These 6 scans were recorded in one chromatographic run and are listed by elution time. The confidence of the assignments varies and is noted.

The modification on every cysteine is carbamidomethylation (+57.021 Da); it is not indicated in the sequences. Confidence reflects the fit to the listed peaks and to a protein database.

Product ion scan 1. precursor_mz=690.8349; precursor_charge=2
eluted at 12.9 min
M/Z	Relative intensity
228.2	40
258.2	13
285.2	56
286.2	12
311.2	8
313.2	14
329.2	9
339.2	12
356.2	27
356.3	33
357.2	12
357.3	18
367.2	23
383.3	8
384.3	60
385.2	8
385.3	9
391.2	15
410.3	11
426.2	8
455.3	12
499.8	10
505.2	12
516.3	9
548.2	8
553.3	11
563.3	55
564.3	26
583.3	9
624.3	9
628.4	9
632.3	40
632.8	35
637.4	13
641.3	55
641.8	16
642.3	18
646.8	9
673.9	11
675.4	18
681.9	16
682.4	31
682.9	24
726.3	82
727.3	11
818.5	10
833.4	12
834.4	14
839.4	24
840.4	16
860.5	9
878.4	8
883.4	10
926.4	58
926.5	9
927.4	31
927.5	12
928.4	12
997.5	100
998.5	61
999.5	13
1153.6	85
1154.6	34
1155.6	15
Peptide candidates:
#1 VQGVASLYGDDEK, 0.99
Labelled peaks: 228.2 b2 | 258.2 y2-18 | 285.2 b3 | 356.3 a4 | 367.2 b4-17 | 384.3 b4 | 385.2 b4 isotope | 391.2 y3 | 455.3 b5 | 563.3 y5 | 564.3 y5 isotope | 637.4 b7-18 | 641.3 y12^2 | 681.9 precursor-18^2 | 726.3 y6 | 727.3 y6 isotope | 818.5 b8 | 839.4 y7 | 840.4 y7 isotope | 926.4 y8 | 997.5 y9 | 998.5 y9 isotope | 1153.6 y11 | 1154.6 y11 isotope

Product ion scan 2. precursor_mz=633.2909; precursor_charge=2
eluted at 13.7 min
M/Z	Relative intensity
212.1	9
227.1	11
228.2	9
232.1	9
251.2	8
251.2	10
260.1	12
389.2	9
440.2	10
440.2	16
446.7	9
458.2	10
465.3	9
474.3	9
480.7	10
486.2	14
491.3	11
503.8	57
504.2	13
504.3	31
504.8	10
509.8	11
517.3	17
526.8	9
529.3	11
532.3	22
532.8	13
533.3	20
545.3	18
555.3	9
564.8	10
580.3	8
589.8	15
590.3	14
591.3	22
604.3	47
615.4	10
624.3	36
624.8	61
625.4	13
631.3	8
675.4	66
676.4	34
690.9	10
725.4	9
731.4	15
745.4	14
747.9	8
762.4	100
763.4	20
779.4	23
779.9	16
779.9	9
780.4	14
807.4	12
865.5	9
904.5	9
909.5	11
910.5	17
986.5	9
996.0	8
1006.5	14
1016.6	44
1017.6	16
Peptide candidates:
#1 SN(deam)GPFSASDLNR, 0.95
Labelled peaks: 232.1 a3 | 260.1 b3 | 486.2 b5-18 | 503.8 y9^2 | 504.3 b5 | 517.3 y4 | 532.3 y10^2 | 589.8 y11^2 | 591.3 b6 | 604.3 y5 | 624.3 precursor-18^2 | 675.4 y6 | 676.4 y6 isotope | 731.4 b8-18 | 745.4 y7-17 | 762.4 y7 | 763.4 y7 isotope | 909.5 y8 | 1006.5 y9

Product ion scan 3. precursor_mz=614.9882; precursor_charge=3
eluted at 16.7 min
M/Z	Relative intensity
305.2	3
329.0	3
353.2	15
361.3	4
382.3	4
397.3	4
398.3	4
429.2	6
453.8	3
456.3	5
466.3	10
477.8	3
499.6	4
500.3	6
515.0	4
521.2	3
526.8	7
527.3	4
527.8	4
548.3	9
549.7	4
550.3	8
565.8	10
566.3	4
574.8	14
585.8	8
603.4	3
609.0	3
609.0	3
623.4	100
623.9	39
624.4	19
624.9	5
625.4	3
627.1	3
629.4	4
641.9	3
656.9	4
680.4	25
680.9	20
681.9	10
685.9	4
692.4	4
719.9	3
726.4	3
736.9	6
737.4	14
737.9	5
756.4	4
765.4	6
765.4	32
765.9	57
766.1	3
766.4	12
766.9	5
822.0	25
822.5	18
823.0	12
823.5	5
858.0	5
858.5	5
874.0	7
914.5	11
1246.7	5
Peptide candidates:
#1 EALGLNPPHGLDMHITK, 0.99
Labelled peaks: 353.2 b4-18 | 361.3 y3 | 466.3 b5-18 | 548.3 y15^3 | 550.3 b11^2 | 565.8 y10-18^2 | 574.8 y10^2 | 623.4 y11^2 | 629.4 y5 | 680.4 y12^2 | 726.4 y6-18 | 736.9 y13^2 | 765.4 y14^2 | 822.0 y15^2 | 914.5 y8

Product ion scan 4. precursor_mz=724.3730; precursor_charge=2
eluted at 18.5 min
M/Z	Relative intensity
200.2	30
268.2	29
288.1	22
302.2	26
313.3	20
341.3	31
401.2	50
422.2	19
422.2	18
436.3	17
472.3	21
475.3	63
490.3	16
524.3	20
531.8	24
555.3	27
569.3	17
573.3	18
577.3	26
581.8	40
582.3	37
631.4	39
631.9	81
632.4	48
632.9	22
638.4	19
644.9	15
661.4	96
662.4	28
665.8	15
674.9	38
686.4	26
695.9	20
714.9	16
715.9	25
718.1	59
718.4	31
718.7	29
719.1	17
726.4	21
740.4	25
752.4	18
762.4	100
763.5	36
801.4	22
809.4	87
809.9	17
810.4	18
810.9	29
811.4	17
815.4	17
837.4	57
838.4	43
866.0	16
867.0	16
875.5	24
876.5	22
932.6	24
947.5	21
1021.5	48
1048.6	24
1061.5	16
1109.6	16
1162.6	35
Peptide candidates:
#1 VSVDN(deam)GLTWTNLK, 0.98
Labelled peaks: 268.2 b3-18 | 401.2 b4 | 475.3 y4 | 524.3 y9^2 | 555.3 b6-18 | 573.3 b6 | 581.8 y10^2 | 631.4 y11^2 | 661.4 y5 | 662.4 y5 isotope | 674.9 y12^2 | 686.4 b7 | 762.4 y6 | 763.5 y6 isotope | 875.5 y7 | 932.6 y8 | 1162.6 y10

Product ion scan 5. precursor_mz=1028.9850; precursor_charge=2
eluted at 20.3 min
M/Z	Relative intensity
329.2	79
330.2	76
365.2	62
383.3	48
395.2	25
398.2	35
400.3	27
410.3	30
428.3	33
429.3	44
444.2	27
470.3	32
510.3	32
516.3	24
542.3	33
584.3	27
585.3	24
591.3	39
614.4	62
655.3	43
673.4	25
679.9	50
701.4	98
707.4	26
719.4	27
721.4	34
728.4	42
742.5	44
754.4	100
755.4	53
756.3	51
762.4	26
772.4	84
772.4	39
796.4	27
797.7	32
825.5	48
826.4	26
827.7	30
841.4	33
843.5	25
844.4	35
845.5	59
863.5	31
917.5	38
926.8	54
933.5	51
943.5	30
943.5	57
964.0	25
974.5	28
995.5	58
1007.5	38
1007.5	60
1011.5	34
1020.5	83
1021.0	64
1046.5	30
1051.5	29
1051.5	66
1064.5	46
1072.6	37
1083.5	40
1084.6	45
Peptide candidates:
#1 TAVGVDASAAYGPSVEEMFR, 0.50
Labelled peaks: 329.2 b4 | 400.3 a5 | 410.3 b5-18 | 428.3 b5 | 614.4 b7 | 673.4 a8 | 701.4 b8 | 754.4 b9-18 | 755.4 b9-18 isotope | 772.4 b9 | 825.5 b10-18 | 826.4 b10-18 isotope | 843.5 b10 | 1051.5 y9

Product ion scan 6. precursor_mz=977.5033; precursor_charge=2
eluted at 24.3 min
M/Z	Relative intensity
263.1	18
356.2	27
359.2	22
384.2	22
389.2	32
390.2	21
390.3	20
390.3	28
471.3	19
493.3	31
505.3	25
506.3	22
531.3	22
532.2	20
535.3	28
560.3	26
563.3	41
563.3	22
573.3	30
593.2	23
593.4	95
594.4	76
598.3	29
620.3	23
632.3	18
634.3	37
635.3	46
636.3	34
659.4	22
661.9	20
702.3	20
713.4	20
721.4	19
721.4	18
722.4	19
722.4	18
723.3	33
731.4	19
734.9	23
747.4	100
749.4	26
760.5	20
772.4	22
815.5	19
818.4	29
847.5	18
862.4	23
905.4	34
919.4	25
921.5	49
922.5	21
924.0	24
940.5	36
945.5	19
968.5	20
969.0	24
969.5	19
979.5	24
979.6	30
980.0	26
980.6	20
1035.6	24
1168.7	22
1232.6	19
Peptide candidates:
#1 MIQNM(ox)IDGISLQGFTLR at M+1, 0.90
#2 M(ox)IQNMIDGISLQGFTLR at M+1, 0.05
Localization is not certain.
Labelled peaks (top candidate): 356.2 b3-17 | 389.2 y3 | 593.4 y5 | 634.3 b5 | 721.4 y6 | 747.4 b6 | 862.4 b7 | 919.4 b8 | 921.5 y8 | 922.5 y8 isotope | 1232.6 b11

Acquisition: Species: Saccharomyces cerevisiae. The sample: strain: BY4741; material: isolated vacuoles; genotype: vps35 deletion; time: stationary phase. The digest was prepared with trypsin. Fragment tolerance: 0.5 m/z.